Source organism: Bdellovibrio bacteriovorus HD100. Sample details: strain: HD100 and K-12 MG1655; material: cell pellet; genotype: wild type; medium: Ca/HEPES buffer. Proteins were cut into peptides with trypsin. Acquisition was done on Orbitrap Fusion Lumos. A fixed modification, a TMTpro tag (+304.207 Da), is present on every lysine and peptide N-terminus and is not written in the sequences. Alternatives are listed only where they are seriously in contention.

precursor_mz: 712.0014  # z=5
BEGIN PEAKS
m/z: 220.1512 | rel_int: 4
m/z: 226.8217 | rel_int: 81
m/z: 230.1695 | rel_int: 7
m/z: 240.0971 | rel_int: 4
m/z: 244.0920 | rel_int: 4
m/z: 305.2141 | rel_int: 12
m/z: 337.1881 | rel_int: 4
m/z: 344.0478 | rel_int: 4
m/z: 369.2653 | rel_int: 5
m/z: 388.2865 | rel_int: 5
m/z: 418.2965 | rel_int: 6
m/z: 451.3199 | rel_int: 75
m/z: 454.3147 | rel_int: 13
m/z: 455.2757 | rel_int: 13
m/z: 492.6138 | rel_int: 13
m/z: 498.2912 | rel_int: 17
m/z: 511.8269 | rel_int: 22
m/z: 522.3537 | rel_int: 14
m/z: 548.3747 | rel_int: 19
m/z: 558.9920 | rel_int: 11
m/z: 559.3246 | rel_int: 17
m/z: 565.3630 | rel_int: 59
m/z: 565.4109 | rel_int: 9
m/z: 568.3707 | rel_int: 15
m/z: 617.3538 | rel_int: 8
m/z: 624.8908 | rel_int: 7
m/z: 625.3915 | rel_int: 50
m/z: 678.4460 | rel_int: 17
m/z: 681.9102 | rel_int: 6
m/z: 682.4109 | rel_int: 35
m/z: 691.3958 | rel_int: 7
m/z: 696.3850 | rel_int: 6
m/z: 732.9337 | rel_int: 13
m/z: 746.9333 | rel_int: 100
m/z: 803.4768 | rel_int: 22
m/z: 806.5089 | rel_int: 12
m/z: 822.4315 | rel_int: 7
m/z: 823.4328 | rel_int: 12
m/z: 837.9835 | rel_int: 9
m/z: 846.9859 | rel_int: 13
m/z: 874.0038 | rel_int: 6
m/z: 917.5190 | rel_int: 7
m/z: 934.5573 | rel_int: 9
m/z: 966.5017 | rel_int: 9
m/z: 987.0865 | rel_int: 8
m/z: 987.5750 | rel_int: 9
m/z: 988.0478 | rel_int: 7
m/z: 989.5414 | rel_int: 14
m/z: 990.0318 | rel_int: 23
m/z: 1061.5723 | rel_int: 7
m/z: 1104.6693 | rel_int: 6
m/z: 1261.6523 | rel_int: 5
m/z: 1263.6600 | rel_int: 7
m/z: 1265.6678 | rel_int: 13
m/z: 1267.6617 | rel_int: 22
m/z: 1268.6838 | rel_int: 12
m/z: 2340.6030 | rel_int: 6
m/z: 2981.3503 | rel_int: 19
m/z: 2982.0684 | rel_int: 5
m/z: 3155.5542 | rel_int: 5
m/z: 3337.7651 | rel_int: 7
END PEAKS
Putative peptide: KVADLNNEISAASAEQTTGIQQINK 0.99
Elemental formula: C134[13C]21H262N36[15N]6O51
Precursor error: -0.5 ppm
Bonds covered: 15 of 24
Species: Bdellovibrio bacteriovorus
Observed mass: 3554.971 Da
Residues the ladder does not order: V2-A3, A11-T18, G19-I20
Fragment annotation: 244.0920 (internal NE) | 305.2141 (intact tag) | 369.2653 (b1++) | 451.3199 (y1+) | 454.3147 (b3++) | 511.8269 (b4++) | 565.3630 (y2+) | 568.3707 (b5++) | 625.3915 (b6++) | 678.4460 (y3+) | 682.4109 (b7++) | 746.9333 (b8++) | 803.4768 (b9++) | 806.5089 (y4+) | 837.9835 (b10-H2O++) | 846.9859 (b10++) | 874.0038 (b11-NH3++) | 934.5573 (y5+) | 1104.6693 (y7+) | 1267.6617 (y21++)